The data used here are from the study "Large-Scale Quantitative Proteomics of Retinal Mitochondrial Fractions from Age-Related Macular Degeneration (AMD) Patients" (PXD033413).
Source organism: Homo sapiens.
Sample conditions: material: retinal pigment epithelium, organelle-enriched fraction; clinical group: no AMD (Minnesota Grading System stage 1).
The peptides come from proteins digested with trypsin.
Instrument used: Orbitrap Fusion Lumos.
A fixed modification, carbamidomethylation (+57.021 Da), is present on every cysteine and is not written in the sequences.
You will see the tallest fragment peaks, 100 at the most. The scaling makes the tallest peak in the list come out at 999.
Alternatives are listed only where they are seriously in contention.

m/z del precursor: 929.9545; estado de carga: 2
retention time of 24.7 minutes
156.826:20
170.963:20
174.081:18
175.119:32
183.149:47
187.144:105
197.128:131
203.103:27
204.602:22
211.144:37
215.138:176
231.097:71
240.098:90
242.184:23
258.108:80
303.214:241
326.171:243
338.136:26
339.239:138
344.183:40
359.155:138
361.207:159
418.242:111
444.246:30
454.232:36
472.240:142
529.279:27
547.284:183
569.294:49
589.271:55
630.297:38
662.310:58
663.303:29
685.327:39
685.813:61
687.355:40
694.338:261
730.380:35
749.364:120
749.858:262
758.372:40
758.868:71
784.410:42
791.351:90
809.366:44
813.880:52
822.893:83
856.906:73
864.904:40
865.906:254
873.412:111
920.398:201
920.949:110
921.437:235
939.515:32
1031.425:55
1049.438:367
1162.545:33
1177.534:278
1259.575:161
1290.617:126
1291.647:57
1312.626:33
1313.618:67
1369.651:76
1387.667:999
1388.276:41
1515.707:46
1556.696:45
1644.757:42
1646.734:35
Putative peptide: ITEQPLKEEEDEDRK
Confidence: high
Mods: none
Monoisotopic mass: 1857.8956 Da
Mass error: -0.6 ppm
Matched intensity: 82%
Cleavages seen: 14 of 14
From protein: Ermin (ERMN, Q8TAM6)
Protein positions: 134-148
Observed mass: 1857.894 Da
Residues the ladder does not order: none
Fragment assignments:
183.149,PL-CO internal
187.144,a2
197.128,b2-H2O
203.103,TE-CO internal
211.144,PL internal
215.138,b2
231.097,TE internal
240.098,EQ-H2O internal
242.184,LK internal
258.108,EQ internal
303.214,y2
326.171,b3-H2O
339.239,PLK internal
344.183,b3
359.155,TEQ internal
418.242,y3
444.246,a4
454.232,b4-H2O
472.240,b4
547.284,y4
569.294,b5
589.271,y9²⁺
662.310,y5
685.327,y11-H2O²⁺
694.338,y11²⁺
749.364,y12-H2O²⁺
749.858,y12-NH3²⁺
758.372,y12²⁺
758.868,y12²⁺ iso1
791.351,y6
813.880,y13-H2O²⁺
822.893,y13²⁺
856.906,b14²⁺
864.904,y14-NH3²⁺
873.412,y14²⁺
920.398,y7
920.949,p-H2O²⁺
921.437,p-NH3²⁺
939.515,b8
1031.425,y8-H2O
1049.438,y8
1177.534,y9
1290.617,y10
1312.626,b11
1369.651,y11-H2O
1387.667,y11
1556.696,b13
1644.757,y13